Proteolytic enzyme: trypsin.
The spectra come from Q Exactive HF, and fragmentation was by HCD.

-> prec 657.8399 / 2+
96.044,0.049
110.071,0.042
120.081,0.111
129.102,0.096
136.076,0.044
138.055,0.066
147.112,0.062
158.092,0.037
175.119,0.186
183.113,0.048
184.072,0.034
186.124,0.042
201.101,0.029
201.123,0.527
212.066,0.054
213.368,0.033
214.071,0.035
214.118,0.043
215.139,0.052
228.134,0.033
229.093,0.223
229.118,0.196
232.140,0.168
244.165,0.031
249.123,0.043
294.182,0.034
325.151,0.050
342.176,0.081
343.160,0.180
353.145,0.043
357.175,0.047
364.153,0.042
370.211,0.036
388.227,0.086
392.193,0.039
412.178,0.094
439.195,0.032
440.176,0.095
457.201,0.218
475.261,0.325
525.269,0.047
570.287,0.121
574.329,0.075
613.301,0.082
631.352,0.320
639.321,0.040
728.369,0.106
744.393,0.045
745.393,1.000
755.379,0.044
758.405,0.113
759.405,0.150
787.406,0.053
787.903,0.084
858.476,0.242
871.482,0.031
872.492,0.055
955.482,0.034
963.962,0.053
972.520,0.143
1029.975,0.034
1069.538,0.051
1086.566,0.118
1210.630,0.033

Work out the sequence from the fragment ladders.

Since the precursor at m/z 657.8399 has charge 2+, its neutral mass is 1313.665 Da.

Start at 19.018 (water plus a proton) and follow the y series from the C-terminus:
y1 175.119: +156.101 = R
y2 232.140: +57.021 = G
y 388.227: +156.087 = a gap that fits R, or G + V (order open)
y 475.261: +87.034 = S
y 574.329: +99.068 = V
y 631.352: +57.023 = G
y 745.393: +114.041 = N
y 858.476: +113.083 = L/I
y 972.520: +114.044 = N
y 1086.566: +114.046 = N
Whole peptide (MH+) minus the last y ion: 228.11 = a gap that fits D + L/I, or E + V, or M + P (order open)

b series | from N-terminus | start H+ (1.007):
b2 229.118: +228.111 = a gap that fits D + L/I, or E + V, or M + P (order open)
b3 343.160: +114.042 = N
b4 457.201: +114.041 = N
b5 570.287: +113.086 = L/I

From these steps alone: <228.111>NNLNGVS<156.087>GR. Read L as L or I.

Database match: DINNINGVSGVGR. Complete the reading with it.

- DI: calculated 228.111, observed 228.111
- GV: calculated 156.090, observed 156.087
The peptide's calculated mass is 1313.669 Da.

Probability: 0.99
Annotated peaks: {"158.092": "y_1-NH3", "175.119": "y_1", "201.123": "a_2", "214.118": "internal GVG", "228.134": "internal IN", "229.093": "internal NN", "229.118": "b_2", "232.140": "y_2", "325.151": "b_3-H2O", "342.176": "internal INN", "343.160": "b_3", "388.227": "y_4", "439.195": "b_4-H2O", "440.176": "b_4-NH3", "457.201": "b_4", "475.261": "y_5", "570.287": "b_5", "574.329": "y_6", "631.352": "y_7", "728.369": "y_8-NH3", "745.393": "y_8", "858.476": "y_9", "972.520": "y_10", "1069.538": "y_11-NH3", "1086.566": "y_11"}